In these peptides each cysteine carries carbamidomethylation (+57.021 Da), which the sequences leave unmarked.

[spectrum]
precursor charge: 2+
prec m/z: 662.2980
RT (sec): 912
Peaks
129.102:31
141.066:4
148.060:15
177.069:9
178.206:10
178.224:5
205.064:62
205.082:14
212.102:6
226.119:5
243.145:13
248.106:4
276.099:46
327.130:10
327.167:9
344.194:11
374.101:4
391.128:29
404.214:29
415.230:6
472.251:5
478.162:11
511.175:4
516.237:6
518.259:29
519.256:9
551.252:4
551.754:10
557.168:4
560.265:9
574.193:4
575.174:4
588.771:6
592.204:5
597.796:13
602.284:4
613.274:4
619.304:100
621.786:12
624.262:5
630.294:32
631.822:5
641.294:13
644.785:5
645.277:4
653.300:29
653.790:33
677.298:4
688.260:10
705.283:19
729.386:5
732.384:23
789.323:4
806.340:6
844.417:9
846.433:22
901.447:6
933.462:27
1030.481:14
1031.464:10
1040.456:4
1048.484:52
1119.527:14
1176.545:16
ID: M(+15.99)GADSNITNKAGE, secure
Precursor mass error: +3.2 ppm
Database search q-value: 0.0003
Precursor neutral mass: 1322.581 Da
Termini: one end was not made by the enzyme
Stretches of unproven order: M1-G2
Fragment assignments: y1 at 148.060 | y2 at 205.082 | y4 at 404.214 | y5 at 518.259 | y6 at 619.304 | y7 at 732.384 | y8 at 846.433 | y9 at 933.462 | b2 at 205.064 | b3 at 276.099 | b4 at 391.128 | b5 at 478.162 | b6 at 592.204 | b7 at 705.283 | b8 at 806.340 | b10 at 1048.484 | b11 at 1119.527 | b11^2+ at 560.265 | b12 at 1176.545 | b12^2+ at 588.771 | y6-NH3 at 602.284 | b2-CH4SO at 141.066 | b3-CH4SO at 212.102 | b4-CH4SO at 327.130 | b6-H2O at 574.193 | b6-NH3 at 575.174 | b7-CH4SO at 641.294 | b7-NH3 at 688.260 | b8-NH3 at 789.323 | b10-H2O at 1030.481 | b10-NH3 at 1031.464 | b10-NH3^2+ at 516.237 | b11-H2O^2+ at 551.252 | b11-NH3^2+ at 551.754 | a2 at 177.069 | a3 at 248.106 | a7 at 677.298 | p-CH4SO^2+ at 630.294 | p-H2O^2+ at 653.300 | p-NH3^2+ at 653.790 | int. NK at 243.145 | int. TNK at 344.194 | int. TNKA at 415.230 | y5 isotope at 519.256

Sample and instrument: The sample: run type: standard; material: synthetic tryptic peptide pool. How were the spectra acquired? On Orbitrap Fusion ETD, using HCD. Source: synthetic peptides.